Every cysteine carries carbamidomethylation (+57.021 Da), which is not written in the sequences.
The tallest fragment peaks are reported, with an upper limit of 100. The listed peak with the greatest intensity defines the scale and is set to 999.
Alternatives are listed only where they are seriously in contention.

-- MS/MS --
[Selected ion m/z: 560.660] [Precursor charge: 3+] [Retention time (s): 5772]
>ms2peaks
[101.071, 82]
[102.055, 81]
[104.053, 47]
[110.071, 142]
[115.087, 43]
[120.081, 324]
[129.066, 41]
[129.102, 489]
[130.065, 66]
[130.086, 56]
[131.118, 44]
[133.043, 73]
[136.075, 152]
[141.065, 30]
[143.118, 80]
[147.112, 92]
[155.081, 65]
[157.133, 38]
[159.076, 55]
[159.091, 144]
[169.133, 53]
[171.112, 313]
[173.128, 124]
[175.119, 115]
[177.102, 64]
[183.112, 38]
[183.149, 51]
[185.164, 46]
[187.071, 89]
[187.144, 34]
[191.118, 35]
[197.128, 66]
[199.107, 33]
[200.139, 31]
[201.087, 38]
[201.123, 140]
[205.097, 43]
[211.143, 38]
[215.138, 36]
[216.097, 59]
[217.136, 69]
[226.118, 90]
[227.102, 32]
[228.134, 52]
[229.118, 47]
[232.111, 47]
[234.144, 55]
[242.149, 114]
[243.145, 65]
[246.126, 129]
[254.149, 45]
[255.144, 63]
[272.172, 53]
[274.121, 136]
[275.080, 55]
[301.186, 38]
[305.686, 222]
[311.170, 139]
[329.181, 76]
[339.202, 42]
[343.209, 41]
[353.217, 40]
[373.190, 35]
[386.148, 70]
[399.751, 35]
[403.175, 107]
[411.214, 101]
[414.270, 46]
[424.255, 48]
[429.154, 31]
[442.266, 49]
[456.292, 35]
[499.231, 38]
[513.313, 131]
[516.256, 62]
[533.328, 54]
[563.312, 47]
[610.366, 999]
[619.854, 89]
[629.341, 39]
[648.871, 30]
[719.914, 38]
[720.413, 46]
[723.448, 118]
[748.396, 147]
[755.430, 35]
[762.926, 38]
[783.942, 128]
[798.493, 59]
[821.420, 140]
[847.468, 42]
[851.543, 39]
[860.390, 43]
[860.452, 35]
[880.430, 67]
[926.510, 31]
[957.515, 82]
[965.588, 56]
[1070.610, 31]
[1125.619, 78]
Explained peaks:
mz,ion
175.119,y1
272.172,y2
343.209,y3
456.292,y4
513.313,y5
610.366,y6
305.686,y6 2+
723.448,y7
851.543,y8
965.588,y9
1125.619,y10
563.312,y10 2+
619.854,y11 2+
719.914,y13 2+
755.430,y14 2+
783.942,y15 2+
171.112,b2
242.149,b3
329.181,b4
442.266,b5
957.515,b9
1070.610,b10
255.144,y2-NH3
311.170,b4-H2O
424.255,b5-H2O
143.118,a2
301.186,a4
414.270,a5
216.097,internal GAS
339.202,internal PGLA
403.175,internal CNK
516.256,internal ICNK
133.043,imm. C(cam)
720.413,y13 2+ M+1
Peptide call: LGASIICNKIPGLAPR, high
Formula: C74H130N22O20S; Calculated monoisotopic mass: 1678.9552 Da; Intensity explained: 43%; Protein: Protein Wnt-7a (WNT7A, O00755); Organism: Homo sapiens; Measured neutral mass: 1678.958 Da

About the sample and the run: The specimen is from Homo sapiens. Dissociation method: HCD.